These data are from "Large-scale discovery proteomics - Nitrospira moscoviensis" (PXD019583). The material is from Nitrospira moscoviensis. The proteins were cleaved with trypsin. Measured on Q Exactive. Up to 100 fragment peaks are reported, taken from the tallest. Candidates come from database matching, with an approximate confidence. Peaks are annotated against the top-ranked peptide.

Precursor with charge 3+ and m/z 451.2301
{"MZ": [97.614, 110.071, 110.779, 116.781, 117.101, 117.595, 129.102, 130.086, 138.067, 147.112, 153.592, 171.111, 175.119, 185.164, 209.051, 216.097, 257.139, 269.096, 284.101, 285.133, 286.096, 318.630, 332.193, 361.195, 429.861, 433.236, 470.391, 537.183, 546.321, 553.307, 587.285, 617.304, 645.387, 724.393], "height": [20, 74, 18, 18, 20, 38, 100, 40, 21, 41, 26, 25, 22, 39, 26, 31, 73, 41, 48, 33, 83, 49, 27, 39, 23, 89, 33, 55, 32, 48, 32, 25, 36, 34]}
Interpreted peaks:
y1 +K: 147.11
y4 +GGA: 332.19
y5 +T: 433.24
y6 +I: 546.32
y7 +V: 645.39
b4: 537.18
b4 2+: 269.10
b5 2+ +V: 318.63
y1-H2O: 129.10
y1-NH3: 130.09
int TGG: 216.10
imm. H: 110.07
Interpretation: M[Oxidation]HDHVAVITGGAK
Confidence: very strong
Molecular formula: C57H94N18O18S | Precursor mass error: -2.2 ppm | Explained intensity: 45% | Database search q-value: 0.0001 | Protein: 3-oxoacyl-(Acyl-carrier-protein) reductase (fabG, A0A0K2GHN6) | Species: Nitrospira moscoviensis